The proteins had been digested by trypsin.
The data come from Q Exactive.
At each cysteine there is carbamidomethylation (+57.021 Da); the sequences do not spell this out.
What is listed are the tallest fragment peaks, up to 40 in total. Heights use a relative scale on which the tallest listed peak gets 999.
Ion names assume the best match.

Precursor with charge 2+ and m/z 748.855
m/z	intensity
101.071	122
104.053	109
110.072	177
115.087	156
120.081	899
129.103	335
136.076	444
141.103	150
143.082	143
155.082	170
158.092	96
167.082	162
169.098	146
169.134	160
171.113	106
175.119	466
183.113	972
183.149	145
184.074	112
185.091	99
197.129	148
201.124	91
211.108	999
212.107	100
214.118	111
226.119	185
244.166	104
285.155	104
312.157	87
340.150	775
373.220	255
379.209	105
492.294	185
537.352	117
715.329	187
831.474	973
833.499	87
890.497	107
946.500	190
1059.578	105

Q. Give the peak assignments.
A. 175.119 y1 +R, 379.209 y3 +GF, 492.294 y4 +L, 831.474 y7 +PLE, 946.500 y8 +D, 1059.578 y9 +I, 158.092 y1-NH3, 211.108 b2-H3PO4, 340.150 b3-H3PO4, 171.113 int LG, 120.081 immonium F

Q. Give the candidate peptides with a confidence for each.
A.
#1 [+42.0106]-S[+79.9663]VEIDPLELGFR - confident, 99%